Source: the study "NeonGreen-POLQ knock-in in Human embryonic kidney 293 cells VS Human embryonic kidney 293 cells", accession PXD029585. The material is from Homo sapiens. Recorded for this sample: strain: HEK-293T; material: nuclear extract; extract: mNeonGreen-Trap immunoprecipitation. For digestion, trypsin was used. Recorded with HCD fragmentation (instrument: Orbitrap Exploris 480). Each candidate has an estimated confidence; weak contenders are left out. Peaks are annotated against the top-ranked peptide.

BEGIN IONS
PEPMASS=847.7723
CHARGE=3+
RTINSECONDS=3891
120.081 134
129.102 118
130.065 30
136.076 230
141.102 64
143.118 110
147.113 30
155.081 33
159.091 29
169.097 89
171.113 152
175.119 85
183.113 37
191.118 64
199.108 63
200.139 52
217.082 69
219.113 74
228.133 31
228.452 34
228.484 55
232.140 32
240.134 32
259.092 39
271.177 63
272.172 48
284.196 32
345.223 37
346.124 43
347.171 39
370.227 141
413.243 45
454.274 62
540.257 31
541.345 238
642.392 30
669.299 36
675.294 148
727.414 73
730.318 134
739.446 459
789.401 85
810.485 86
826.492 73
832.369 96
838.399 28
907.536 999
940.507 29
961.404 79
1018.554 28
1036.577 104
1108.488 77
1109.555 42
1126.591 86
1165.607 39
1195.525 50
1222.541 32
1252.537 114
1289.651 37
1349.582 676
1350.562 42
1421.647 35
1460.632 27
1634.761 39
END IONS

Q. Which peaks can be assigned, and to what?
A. 175.119 y1 +R | 232.140 y2 +G | 345.223 y3 +L | 271.177 y5 2+ +PV | 642.392 y6 +T | 739.446 y7 +P | 370.227 y7 2+ | 810.485 y8 +A | 907.536 y9 +P | 454.274 y9 2+ | 1036.577 y10 +E | 1165.607 y11 +E | 171.113 b2 +AV | 284.196 b3 +I | 413.243 b4 +E | 727.414 b6 +KW | 826.492 b7 +V | 1126.591 b10 +NGE | 1289.651 b11 +Y | 1634.761 b14 +SEE | 1109.555 b10-NH3 | 143.118 a2 | 141.102 int PA-CO | 169.097 int PA | 199.108 int PT | 217.082 int SE | 259.092 int EE | 346.124 int SEE | 136.076 Y immonium | 159.091 W immonium

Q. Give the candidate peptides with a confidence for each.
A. AVIEKWVNGEYSEEPAPTPVLGR [0.99]
Probably mixed in: FAQPGSFEYEYAMR/2 at m/z 848.38, with 219.113 b2 | 347.171 b3 | 540.257 y4 | 669.299 y5 | 832.369 y6 | 961.404 y7 | 1252.537 y10 | 1349.582 y11